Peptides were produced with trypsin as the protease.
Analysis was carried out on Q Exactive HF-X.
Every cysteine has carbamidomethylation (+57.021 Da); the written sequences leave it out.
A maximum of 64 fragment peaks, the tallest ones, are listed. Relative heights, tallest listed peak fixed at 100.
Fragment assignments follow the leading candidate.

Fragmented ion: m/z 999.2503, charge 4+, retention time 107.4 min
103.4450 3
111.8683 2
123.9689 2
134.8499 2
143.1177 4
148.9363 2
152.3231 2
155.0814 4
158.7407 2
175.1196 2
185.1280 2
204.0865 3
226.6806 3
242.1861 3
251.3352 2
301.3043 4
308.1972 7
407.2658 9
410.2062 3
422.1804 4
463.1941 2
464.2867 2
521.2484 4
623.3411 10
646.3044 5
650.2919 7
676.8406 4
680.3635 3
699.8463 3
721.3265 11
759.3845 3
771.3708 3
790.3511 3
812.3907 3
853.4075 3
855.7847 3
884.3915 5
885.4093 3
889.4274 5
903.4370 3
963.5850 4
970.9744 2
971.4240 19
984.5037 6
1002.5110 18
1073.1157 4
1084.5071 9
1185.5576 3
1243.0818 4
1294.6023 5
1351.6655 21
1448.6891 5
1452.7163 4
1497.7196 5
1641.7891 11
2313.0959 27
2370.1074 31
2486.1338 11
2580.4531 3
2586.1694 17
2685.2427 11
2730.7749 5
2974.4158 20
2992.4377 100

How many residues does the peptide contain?
It contains 39 residues.

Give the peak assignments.
y1 +R: 175.1196
y3 +CS: 422.1804
y4 +V: 521.2484
y5 +E: 650.2919
y6 +A: 721.3265
y7 +Y: 884.3915
y8 +S: 971.4240
y9 +L: 1084.5071
y12 +PGL: 1351.6655
y13 +T: 1452.7163
y22: 2313.0959
y23 +G: 2370.1074
y23(2+): 1185.5576
y24(2+) +D: 1243.0818
y25 +T: 2586.1694
y26 +V: 2685.2427
y29 +PPI: 2992.4377
b6: 646.3044
b7 +I: 759.3845
b9 +SG: 903.4370
b10 +V: 1002.5110
y18-H2O(2+): 970.9744
y29-H2O: 2974.4158
b10-H2O: 984.5037
int(GP): 155.0814
int(PPI): 308.1972
int(VPPI): 407.2658
int(PPIVTD): 623.3411

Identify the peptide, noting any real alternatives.
LTSESQISGVPPIVTDGPGAEGPHTNTPGLLSYAEVCSR
Probability: 90%